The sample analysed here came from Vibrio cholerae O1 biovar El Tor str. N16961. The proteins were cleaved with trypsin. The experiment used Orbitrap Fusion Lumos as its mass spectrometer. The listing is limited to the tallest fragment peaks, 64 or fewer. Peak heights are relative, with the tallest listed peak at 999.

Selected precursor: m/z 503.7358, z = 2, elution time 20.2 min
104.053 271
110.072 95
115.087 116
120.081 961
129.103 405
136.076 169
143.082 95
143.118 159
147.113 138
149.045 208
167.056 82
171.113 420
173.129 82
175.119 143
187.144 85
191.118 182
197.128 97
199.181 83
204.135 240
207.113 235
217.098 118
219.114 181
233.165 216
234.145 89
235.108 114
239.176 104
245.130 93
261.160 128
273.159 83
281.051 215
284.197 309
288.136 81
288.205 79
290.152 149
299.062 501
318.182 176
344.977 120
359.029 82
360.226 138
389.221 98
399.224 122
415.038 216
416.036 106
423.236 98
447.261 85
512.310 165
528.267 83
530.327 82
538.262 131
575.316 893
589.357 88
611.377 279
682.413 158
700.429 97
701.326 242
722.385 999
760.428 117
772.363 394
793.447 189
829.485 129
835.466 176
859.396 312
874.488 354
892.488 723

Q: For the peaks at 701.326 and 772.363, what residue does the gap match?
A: The spacing of 71.037 matches alanine (A), whose residue mass is 71.037.

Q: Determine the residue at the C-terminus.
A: R = arginine.

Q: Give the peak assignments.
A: 120.081 is immonium F | 136.076 is immonium Y | 175.119 is y1 | 207.113 is a2 | 217.098 is b2-H2O | 235.108 is b2 | 288.136 is b3-H2O | 423.236 is y3 | 538.262 is y4 | 701.326 is y5 | 772.363 is y6 | 859.396 is y7

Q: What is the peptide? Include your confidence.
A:
1. FSAYDFTR (secure, 99%)

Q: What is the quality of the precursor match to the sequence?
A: The theoretical value, m/z 503.7351, yields a relative error of +1.4 ppm.

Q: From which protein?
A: Membrane fusion protein (MFP) family protein (VC_A1080, Q9KKM3), residues 395 to 402.

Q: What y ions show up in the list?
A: y1, y3, y4, y5, y6 and y7.

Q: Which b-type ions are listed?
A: b2.